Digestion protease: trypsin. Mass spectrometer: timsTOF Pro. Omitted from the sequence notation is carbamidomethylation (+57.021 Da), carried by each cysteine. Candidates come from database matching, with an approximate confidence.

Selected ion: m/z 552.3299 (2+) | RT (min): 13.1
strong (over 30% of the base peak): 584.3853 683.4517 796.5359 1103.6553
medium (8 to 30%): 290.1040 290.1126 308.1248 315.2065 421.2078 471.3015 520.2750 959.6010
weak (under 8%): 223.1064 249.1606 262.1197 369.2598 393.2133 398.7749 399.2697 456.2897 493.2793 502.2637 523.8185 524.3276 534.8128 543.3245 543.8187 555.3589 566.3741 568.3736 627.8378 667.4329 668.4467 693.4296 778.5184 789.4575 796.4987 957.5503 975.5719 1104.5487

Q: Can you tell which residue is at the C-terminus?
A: That is lysine (K).

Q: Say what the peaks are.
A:
1103.6553: parent
683.4517: y6
584.3853: y5
796.5359: y7
959.6010: y8
471.3015: y4
421.2078: b4
290.1126: b3-H2O
308.1248: b3
315.2065: y3
520.2750: b5
393.2133: a4
789.4575: b7
523.8185: y9(2+)
543.3245: parent-H2O(2+)
369.2598: internal VIR
398.7749: y7(2+)
543.8187: parent-NH3(2+)
502.2637: b5-H2O
957.5503: b9

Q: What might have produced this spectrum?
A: GSYLVIRPAK (high)

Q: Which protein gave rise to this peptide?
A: Large ribosomal subunit protein uL3 (rplC, B2UMU0), residues 200 to 209.

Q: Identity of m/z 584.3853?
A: The peak at m/z 584.3853 is the ion y5, which here means the last 5 residues (IRPAK), charge 1+.